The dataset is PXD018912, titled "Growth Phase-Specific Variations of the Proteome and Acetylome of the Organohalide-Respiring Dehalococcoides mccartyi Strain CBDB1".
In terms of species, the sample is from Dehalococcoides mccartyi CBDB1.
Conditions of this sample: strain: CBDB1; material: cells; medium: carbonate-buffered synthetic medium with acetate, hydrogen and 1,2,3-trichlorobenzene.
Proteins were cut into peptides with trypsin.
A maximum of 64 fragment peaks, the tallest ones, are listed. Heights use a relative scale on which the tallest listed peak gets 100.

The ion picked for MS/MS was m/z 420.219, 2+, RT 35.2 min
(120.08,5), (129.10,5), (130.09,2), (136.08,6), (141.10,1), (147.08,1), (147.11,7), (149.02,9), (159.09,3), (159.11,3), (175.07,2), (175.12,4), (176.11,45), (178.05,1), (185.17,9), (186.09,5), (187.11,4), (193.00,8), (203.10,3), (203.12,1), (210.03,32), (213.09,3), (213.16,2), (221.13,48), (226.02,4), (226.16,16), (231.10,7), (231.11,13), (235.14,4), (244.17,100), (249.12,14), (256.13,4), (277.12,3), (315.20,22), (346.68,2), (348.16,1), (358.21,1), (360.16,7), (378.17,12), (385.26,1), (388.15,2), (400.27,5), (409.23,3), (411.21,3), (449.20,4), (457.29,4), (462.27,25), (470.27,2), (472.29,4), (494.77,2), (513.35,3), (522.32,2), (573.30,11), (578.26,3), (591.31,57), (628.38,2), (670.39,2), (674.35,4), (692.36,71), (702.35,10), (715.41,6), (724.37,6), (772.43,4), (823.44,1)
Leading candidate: FTEFAPK, very high
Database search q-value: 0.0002; Taxon: Dehalococcoides mccartyi; Order taken from the database: none
Fragment ions: 244.17 y2, 692.36 y6, 591.31 y5, 221.13 a2, 462.27 y4, 315.20 y3, 226.16 y2-H2O, 249.12 b2, 231.11 b2-H2O, 378.17 b3, 573.30 y5-H2O, 147.11 y1, 231.10 int(TE), 360.16 b3-H2O, 129.10 y1-H2O, 120.08 immonium F, 449.20 int(TEFA), 674.35 y6-H2O, 203.10 int(TE-CO), 277.12 int(EF), 411.21 precursor-H2O^2+, 213.09 int(TE-H2O), 578.26 b5-H2O, 130.09 y1-NH3, 346.68 y6^2+, 348.16 int(EFA)